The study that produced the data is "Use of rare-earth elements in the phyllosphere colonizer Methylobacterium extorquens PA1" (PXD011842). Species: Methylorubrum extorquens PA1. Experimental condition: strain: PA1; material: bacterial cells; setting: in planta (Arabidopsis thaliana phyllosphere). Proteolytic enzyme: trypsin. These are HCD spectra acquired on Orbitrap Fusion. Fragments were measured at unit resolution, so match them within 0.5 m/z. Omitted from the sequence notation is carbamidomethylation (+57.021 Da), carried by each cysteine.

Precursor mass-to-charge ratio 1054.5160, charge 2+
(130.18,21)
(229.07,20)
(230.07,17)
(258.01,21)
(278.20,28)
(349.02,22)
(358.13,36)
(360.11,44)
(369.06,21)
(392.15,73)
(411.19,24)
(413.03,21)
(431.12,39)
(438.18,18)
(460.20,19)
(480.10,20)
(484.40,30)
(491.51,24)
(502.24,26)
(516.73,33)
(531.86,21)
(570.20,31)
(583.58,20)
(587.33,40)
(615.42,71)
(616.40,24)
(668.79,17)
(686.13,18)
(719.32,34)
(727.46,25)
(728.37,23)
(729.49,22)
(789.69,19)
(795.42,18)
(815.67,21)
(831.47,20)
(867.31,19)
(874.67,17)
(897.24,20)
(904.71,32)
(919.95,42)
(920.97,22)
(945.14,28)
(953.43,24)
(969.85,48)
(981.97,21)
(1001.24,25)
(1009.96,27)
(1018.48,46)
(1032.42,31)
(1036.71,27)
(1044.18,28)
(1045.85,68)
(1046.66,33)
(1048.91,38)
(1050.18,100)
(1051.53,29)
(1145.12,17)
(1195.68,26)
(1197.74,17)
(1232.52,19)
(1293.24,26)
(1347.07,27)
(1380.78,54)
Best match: AADEDLIGQYIAEDLVNMK, high
Modified residues: none
Molecular formula: C91H146N22O33S
Calculated mass: 2107.0143 Da
Precursor error: +1.5 ppm
Explained intensity: 34%
Bonds covered: 10 of 18
Taxon: Methylorubrum extorquens
Measured neutral mass: 2107.017 Da
Residues whose order the peaks leave open: A1-D3, E4-D5, G8-Q9, I11-E13, D14-L15, M18-K19
What each peak is:
  278.20 y2
  392.15 y3
  491.51 y4
  719.32 y6
  1032.42 y9
  516.73 y9^2+
  1195.68 y10
  1380.78 y12
  258.01 b3
  502.24 b5
  615.42 b6
  130.18 y1-NH3
  831.47 y7-NH3
  369.06 b4-H2O
  484.40 b5-H2O
  587.33 a6 or y5-NH3
  1045.85 p-H2O^2+
  616.40 b6 isotope